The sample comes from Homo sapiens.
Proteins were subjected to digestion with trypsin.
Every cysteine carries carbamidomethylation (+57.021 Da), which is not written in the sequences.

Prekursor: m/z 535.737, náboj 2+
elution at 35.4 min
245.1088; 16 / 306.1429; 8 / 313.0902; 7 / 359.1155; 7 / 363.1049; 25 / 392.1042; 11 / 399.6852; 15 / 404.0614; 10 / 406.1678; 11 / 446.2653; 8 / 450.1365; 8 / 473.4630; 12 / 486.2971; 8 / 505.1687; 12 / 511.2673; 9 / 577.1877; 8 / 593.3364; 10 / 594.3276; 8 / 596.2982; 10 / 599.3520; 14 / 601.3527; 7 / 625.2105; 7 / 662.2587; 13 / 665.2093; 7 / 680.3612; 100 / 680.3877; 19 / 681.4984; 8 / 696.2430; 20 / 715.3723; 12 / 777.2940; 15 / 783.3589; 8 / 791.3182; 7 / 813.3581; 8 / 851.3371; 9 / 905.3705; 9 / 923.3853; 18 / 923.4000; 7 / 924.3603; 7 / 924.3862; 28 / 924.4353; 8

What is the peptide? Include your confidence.
FY(+79.97)SFALDK (prob. 0.99)

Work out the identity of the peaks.
y2-NH3 (245.1088) | a2 (363.1049) | y4 (446.2653) | a3 (450.1365) | y5 (593.3364) | b4 (625.2105) | y6 (680.3612) | b5 (696.2430) | b6-H2O (791.3182) | y7-H2O (905.3705) | y7 (923.3853) | b7 (924.3603)

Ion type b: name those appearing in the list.
b4, b5 and b7.

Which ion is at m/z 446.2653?
The peak at m/z 446.2653 is the ion y4, which here means the last 4 residues (ALDK), charge 1+.

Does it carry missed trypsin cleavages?
It has none.

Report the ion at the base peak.
The ion y6 gives the peak at m/z 680.3612; it corresponds to the last 6 residues (SFALDK), charge 1+.